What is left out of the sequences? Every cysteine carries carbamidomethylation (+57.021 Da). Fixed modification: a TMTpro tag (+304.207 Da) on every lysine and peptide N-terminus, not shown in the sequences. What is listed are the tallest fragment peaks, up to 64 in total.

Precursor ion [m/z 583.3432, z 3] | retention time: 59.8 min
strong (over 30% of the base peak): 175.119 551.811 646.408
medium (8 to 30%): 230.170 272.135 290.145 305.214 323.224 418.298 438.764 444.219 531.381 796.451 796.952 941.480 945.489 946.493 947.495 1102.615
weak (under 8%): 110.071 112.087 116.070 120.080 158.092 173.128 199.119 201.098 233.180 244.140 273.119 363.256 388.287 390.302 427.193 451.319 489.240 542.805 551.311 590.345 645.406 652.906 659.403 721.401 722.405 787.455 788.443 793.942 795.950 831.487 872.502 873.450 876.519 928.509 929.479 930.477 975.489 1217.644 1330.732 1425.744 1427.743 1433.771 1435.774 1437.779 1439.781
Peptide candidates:
1. LLDPEKPGN(+0.98)R (99%)
Modifications: deamidation on N9
Molecular formula: C65[13C]14H132N16[15N]4O23
Cleavages seen: 7 of 9
Fragment matches:
| m/z | ion |
|---|---|
| 551.811 | y7^2 |
| 646.408 | b3 |
| 175.119 | y1 |
| 418.298 | b1 |
| 444.219 | y4 |
| 1102.615 | y7 |
| 305.214 | whole tag |
| 272.135 | y2-H2O |
| 290.145 | y2 |
| 531.381 | b2 |
| 438.764 | y5^2 |
| 659.403 | internal PEK |
| 928.509 | internal PEKPGN(+0.98) |
| 390.302 | a1 |
| 652.906 | b6^2 |
| 427.193 | y4-NH3 |
| 542.805 | y7-H2O^2 |
| 872.502 | b5 |
| 876.519 | y5 |
| 1217.644 | y8 |
| 158.092 | y1-NH3 |
| 112.087 | imm. R-NH3 |
| 273.119 | y2-NH3 |
| 1330.732 | y9 |
| 787.455 | b9^2 |

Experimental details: The origin of the sample is Homo sapiens. The digestion used trypsin. Spectra were acquired by HCD fragmentation; the instrument was Orbitrap Exploris 480.